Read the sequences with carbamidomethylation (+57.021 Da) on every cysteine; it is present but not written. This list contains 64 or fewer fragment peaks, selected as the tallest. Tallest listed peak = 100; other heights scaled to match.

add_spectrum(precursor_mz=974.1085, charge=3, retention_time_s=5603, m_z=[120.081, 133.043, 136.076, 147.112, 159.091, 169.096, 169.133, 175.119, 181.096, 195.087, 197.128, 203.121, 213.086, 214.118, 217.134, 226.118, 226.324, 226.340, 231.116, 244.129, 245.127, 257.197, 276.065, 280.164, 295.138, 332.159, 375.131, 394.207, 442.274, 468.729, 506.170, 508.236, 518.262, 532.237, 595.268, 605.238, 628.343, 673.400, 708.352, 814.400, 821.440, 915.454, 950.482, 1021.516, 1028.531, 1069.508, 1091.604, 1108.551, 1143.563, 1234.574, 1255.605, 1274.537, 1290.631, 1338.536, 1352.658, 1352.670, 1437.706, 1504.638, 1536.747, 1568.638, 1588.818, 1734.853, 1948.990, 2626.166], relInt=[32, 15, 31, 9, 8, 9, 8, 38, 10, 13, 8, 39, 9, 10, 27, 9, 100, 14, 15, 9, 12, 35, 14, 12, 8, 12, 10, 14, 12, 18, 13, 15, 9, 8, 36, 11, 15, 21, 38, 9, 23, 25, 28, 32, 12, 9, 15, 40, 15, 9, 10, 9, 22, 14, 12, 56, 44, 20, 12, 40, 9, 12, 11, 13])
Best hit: MVCDVVSRM(ox)EDTEPFSAELLSAMMR [99%]
Modifications: oxidation on M9; Chemical formula: C120H198N32O42S5; Matched intensity: 44%; Protein match: Guanine nucleotide-binding protein G(o) subunit alpha (Gnao1, P59215)
Annotation: 120.081 = imm. F, 133.043 = imm. C(cam), 175.119 = y(1), 203.121 = a(2), 231.116 = b(2), 332.159 = int PFS, 375.131 = int VCD, 506.170 = b(4), 508.236 = y(4), 532.237 = int PFSAE, 595.268 = y(5), 605.238 = b(5), 708.352 = y(6), 821.440 = y(7), 950.482 = y(8), 1021.516 = y(9), 1108.551 = y(10), 1255.605 = y(11), 1338.536 = b(11), 1352.670 = y(12), 1504.638 = b(13)-CH4SO, 1568.638 = b(13)
Another precursor seems to contribute: VNPTVFFDITADGEPLGR, charge 2, m/z 974.50; its peaks: 214.118 = b(2), 442.274 = y(4), 628.343 = y(6), 814.400 = y(8), 915.454 = y(9), 1028.531 = y(10), 1143.563 = y(11), 1290.631 = y(12), 1437.706 = y(13)

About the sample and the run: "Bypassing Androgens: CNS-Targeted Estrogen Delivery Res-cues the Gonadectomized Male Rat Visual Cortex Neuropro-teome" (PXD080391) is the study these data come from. Sample organism: Rattus norvegicus. Experimental condition: strain: Brown Norway; material: visual cortex; treatment: orchiectomy. Proteolysis: trypsin. Mass spectrometer: Orbitrap Exploris 480.